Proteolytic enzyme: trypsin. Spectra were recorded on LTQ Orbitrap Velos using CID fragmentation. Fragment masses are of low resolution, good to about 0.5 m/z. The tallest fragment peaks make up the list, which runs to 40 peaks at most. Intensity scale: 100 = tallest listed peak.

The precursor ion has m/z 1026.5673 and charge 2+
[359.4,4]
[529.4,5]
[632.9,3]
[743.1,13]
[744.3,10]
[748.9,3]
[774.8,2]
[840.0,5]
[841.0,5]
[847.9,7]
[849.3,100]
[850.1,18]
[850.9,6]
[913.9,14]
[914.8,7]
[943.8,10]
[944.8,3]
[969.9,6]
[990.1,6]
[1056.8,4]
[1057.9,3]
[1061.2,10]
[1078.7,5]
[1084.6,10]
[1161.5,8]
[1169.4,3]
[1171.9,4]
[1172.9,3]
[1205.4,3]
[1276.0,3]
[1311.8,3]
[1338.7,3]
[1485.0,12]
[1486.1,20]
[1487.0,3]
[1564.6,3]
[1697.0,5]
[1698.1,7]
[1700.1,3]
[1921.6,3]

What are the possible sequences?
IIEPDPTDDLSDIVAVVLK (90%)

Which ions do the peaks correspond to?
359.4: y3+, 529.4: y5+, 943.8: y9+, 1056.8: y10+, 1171.9: y11+, 1485.0: y14+, 743.1: y14++, 1697.0: y16+, 849.3: y16++, 913.9: y17++, 1311.8: b12+, 944.8: y9+ M+1, 1057.9: y10+ M+1, 1172.9: y11+ M+1

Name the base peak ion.
The peak at m/z 849.3 is the ion y16++, which here means the last 16 residues (PDPTDDLSDIVAVVLK), charge 2+.

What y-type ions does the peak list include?
y3, y5, y9, y10, y11, y14, y16 and y17.

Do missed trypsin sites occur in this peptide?
Count: 0.